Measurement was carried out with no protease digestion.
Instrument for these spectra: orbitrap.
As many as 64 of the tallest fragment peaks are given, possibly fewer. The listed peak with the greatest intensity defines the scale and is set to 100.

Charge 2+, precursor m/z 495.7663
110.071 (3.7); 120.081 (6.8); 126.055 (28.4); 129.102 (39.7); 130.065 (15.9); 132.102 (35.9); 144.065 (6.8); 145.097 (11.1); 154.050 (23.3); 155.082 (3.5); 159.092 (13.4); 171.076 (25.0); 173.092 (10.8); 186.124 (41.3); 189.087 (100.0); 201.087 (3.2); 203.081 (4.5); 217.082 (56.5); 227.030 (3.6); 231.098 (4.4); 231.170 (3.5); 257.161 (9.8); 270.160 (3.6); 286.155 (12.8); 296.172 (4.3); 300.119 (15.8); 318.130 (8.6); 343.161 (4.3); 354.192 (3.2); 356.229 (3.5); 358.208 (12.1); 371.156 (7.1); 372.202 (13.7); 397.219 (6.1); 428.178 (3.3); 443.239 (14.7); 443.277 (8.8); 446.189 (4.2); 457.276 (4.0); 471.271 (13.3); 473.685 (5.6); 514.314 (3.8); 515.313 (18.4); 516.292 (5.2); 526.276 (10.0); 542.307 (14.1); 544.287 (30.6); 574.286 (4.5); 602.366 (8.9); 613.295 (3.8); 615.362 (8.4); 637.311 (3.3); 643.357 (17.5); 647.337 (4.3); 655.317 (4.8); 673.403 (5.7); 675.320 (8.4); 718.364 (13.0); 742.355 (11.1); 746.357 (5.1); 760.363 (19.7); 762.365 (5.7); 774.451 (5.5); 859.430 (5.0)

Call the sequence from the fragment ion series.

Precursor (2+) at m/z 495.7663: neutral mass 989.518 Da.

Here is the y series, read from the C-terminus and starting from water plus a proton (19.018):
y1 132.102: +113.084 = L/I
y2 231.170: +99.068 = V
y? 602.366: +371.196 = a gap (residues unknown)
y? 673.403: +71.037 = A
y? 774.451: +101.048 = T
MH+ - last y ion: 216.07 = a mass that would fit C + L/I, or D + T, or E + S

b ions read from the N-terminal end; the starting point is a proton (1.007):
b2 217.082: +216.075 = a mass that would fit C + L/I, or D + T, or E + S
b3 318.130: +101.048 = T
b? 446.189: +128.059 = a mass that would fit Q, or A + G
b? 574.286: +128.097 = K
b? 760.363: +186.077 = W
b? 859.430: +99.067 = V
MH+ - H2O - last b ion: 113.08 = L/I

The complement of y 602.366 lies 57.02 from b 446.189: G

What the steps support is [216.075 Da]TAGKWVL; they leave the rest open. Leu and Ile weigh the same, so both are written L.

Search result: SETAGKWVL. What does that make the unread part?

216.075: SE, 216.075 by calculation
Its calculated mass is 989.518 Da, and the precursor gives 989.518.

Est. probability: 99%
Explained peaks:
- y1, 132.102
- W immonium, 159.092
- a2, 189.087
- b2, 217.082
- y2, 231.170
- int(AGK), 257.161
- b3-H2O, 300.119
- b3, 318.130
- int(TAGK), 358.208
- b4-H2O, 371.156
- int(GKW), 372.202
- b5-H2O, 428.178
- int(AGKW), 443.239
- b5, 446.189
- int(GKWV), 471.271
- b6, 574.286
- y5, 602.366
- y6, 673.403
- b7-H2O, 742.355
- b7, 760.363
- y7, 774.451
- b8, 859.430